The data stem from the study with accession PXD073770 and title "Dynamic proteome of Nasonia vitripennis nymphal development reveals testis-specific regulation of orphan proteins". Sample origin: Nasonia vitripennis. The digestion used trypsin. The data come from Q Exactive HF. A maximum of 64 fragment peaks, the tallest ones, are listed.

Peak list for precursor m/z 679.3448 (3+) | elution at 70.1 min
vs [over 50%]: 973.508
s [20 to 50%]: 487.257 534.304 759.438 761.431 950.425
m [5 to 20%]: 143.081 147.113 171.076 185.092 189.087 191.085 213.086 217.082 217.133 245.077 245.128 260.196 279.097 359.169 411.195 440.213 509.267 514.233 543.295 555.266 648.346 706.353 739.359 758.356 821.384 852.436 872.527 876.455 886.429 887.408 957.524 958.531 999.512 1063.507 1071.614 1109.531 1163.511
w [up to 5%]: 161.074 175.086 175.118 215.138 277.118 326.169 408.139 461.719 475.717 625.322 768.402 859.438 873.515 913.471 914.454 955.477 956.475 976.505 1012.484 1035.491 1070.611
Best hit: M(+15.99)KGPIYDEIPDLNPVYR (confidence 0.99)
Chemical formula: C92H142N22O28S; Monoisotopic mass: 2035.0085 Da; Matched intensity: 59%; Bond coverage: 11 of 16; Neutral mass: 2035.013 Da; Order taken from the database: M1-G3, P4-I5, P14-Y16
Annotated peaks:
175.118	y1
185.092	int PD-CO
213.086	int PD
217.082	int DE-CO
245.077	int DE
279.097	int YD
326.169	int IPD
408.139	int YDE
411.195	b7^2
440.213	int PDLN
475.717	b8^2
487.257	y8^2
534.304	y4
543.295	b5
648.346	y5
706.353	b6
761.431	y6
821.384	b7
852.436	y14^2
876.455	y7
886.429	b8-CH4SO
950.425	b8
956.475	y8-NH3
973.508	y8
999.512	b9-CH4SO
1063.507	b9